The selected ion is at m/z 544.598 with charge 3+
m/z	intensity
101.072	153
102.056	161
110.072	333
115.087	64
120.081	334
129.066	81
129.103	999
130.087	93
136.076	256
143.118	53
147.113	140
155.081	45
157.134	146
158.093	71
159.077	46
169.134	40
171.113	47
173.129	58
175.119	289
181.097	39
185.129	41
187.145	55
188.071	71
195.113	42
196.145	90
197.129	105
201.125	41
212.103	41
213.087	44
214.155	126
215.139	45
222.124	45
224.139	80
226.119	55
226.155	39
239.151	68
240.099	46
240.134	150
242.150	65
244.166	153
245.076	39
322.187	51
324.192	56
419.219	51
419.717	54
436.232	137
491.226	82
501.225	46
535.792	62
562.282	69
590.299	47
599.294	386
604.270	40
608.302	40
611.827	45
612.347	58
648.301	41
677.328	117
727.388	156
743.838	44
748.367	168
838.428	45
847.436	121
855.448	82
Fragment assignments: 175.119 (y1+) | 322.187 (y2+) | 436.232 (y3+) | 599.294 (y4+) | 727.388 (y5+) | 855.448 (y6+) | 648.301 (b5+) | 158.093 (y1-NH3+) | 838.428 (y6-NH3+) | 419.717 (y6-NH3++) | 743.838 (y11-NH3++) | 239.151 (b2-H2O+) | 240.134 (b2-NH3+) | 101.072 (imm(Q)) | 102.056 (imm(E)) | 120.081 (imm(F)) | 136.076 (imm(Y))
Assignment: KQEDFEQKYNFR
Est. probability: 99%
Close rivals: none
Modified residues: none; Theoretical neutral mass: 1630.7740 Da; Share of listed intensity explained: 36%; Cleavages seen: 7 of 11; Protein: Protein KRI1 homolog (KRI1, Q8N9T8); Organism: Homo sapiens

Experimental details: The sample was prepared from Homo sapiens. Experimental condition: material: peripheral blood mononuclear cells; treatment: inflammatory stimulation; extract: nuclear proteins; method: Q Exactive LC-MS/MS. Cleavage enzyme: trypsin. The data were collected using HCD fragmentation.